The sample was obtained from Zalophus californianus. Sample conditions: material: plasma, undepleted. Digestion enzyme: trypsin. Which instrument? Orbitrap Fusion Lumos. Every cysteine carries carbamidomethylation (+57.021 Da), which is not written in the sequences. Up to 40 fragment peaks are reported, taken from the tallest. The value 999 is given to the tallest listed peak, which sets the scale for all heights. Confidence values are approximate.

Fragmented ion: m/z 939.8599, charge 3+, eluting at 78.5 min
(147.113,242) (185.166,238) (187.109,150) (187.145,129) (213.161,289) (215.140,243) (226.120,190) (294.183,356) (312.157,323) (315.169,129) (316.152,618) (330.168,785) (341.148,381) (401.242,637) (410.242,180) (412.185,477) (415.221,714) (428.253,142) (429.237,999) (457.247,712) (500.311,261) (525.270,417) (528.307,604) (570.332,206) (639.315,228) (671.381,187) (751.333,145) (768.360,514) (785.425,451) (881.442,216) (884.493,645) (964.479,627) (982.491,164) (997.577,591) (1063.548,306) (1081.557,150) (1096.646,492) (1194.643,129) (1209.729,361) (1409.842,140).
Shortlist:
* ITDVVPQDAINELTVLVLVNTIYFK (99%)
Elemental formula: C131H213N29O39; Monoisotopic mass: 2816.5575 Da; Error: +0.1 ppm; Matched intensity: 83%; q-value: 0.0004; Source protein: Antithrombin-III (SERPINC1, A0A6J2EUB4); Location: 231-255; Measured neutral mass: 2816.558 Da; Order taken from the database: I1-T2, P6-L13, T14-V15
Ion assignments: 147.113 [y_1]; 185.166 [internal-VL-CO]; 187.145 [a_2]; 213.161 [internal-VL]; 215.140 [b_2]; 226.120 [internal-PQ]; 294.183 [y_2]; 312.157 [b_3-H2O]; 315.169 [internal-VNT]; 316.152 [internal-TDV]; 330.168 [b_3]; 341.148 [internal-PQD]; 401.242 [a_4]; 412.185 [internal-PQDA]; 415.221 [internal-TDVV]; 428.253 [internal-LVNT]; 429.237 [b_4]; 457.247 [y_3]; 500.311 [a_5]; 525.270 [internal-TIYF]; 528.307 [b_5]; 570.332 [y_4]; 639.315 [internal-PQDAIN]; 671.381 [y_5]; 785.425 [y_6]; 884.493 [y_7]; 997.577 [y_8]; 1096.646 [y_9]; 1209.729 [y_10]; 1409.842 [y_12]